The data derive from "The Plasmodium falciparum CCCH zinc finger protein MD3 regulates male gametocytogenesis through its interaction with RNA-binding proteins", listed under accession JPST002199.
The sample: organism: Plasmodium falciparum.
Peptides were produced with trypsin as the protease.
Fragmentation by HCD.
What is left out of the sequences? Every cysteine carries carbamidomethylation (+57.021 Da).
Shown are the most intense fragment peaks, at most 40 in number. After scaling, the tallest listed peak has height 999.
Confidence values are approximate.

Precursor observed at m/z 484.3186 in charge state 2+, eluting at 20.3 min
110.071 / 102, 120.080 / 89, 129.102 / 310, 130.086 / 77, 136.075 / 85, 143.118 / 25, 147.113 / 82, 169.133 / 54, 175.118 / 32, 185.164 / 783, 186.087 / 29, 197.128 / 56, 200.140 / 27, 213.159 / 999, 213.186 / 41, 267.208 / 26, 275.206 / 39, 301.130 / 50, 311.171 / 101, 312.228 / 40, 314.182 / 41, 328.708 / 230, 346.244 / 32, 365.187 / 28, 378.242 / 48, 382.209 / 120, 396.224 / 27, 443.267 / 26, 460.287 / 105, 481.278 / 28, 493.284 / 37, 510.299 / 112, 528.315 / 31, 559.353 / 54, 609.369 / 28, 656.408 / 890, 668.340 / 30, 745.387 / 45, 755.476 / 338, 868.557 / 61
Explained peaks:
y1: 147.11
y2: 275.21
y3: 346.24
y4: 460.29
y5: 559.35
y6: 656.41
y6²⁺: 328.71
y7: 755.48
y7²⁺: 378.24
y8: 868.56
b2: 213.16
b3: 312.23
y1-H2O: 129.10
y1-NH3: 130.09
a2: 185.16
int(VP-CO): 169.13
int(NA): 186.09
int(VP): 197.13
int(AK): 200.14
int(PVN): 311.17
int(NAK): 314.18
int(PVNA): 382.21
int(PVNAK): 510.30
Plausible peptides:
1) VLVPVNAKK (confidence 0.99)
Modifications: none; Elemental formula: C45H82N12O11; Precursor mass error: +0.0 ppm; Precursor neutral mass: 966.623 Da